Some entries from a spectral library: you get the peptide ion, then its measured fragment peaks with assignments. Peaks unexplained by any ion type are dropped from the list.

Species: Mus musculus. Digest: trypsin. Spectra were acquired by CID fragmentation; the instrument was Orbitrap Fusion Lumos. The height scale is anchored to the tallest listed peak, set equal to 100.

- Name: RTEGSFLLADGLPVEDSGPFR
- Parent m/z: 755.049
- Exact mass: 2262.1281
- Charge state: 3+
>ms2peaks
[419.239:4] "y3"
[452.747:3] "b8++"
[476.261:5] "y4"
[488.265:2] "b9++"
[493.240:2] "y9-H2O++"
[502.245:48] "y9++"
[536.775:1] "b10-H2O++"
[545.780:2] "b10++"
[558.787:2] "y10++"
[563.292:3] "y5"
[565.284:2] "b11-H2O++"
[574.289:18] "b11++"
[587.297:3] "y11++"
[621.826:16] "b12-H2O++"
[630.832:56] "b12++"
[644.811:1] "y12++"
[645.312:1] "y12++ iso1"
[678.319:6] "b6"
[728.892:5] "b14++"
[736.874:2] "y14++"
[784.407:1] "b15-H2O++"
[791.403:4] "b7"
[793.413:5] "b15++"
[807.361:8] "y7"
[850.926:2] "b16++"
[851.428:2] "b16++ iso1"
[894.439:7] "b17++"
[904.485:3] "b8"
[906.429:2] "y8"
[913.945:1] "b18-H2O++"
[922.951:6] "b18++"
[975.522:2] "b9"
[985.471:4] "y9-H2O"
[1003.482:100] "y9"
[1045.011:3] "b20++"
[1090.550:3] "b10"
[1116.566:1] "y10"
[1147.571:12] "b11"
[1173.587:3] "y11"
[1242.646:2] "b12-H2O"
[1260.654:27] "b12"
[1288.617:2] "y12"
Chance of being right: 99%

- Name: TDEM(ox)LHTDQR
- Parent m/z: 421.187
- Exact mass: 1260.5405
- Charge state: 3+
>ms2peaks
[189.086:5] "a2"
[199.071:1] "b2-H2O"
[217.081:20] "b2"
[303.177:39] "y2"
[328.659:4] "y5++"
[346.124:1] "b3"
[372.155:3] "b6++"
[385.200:6] "y6++"
[387.504:2] "y9+++"
[399.854:7] "precursor-CH4SO+++"
[415.183:58] "precursor-H2O+++"
[458.718:7] "y7++"
[471.186:3] "b8-H2O++"
[480.192:33] "b8++"
[514.235:22] "y8-H2O++"
[519.251:3] "y4"
[523.240:100] "y8++"
[571.748:2] "y9-H2O++"
[572.247:3] "y9-H2O++ iso1"
[580.753:37] "y9++"
[725.291:2] "b6-H2O"
[743.305:6] "b6"
Chance of being right: 99%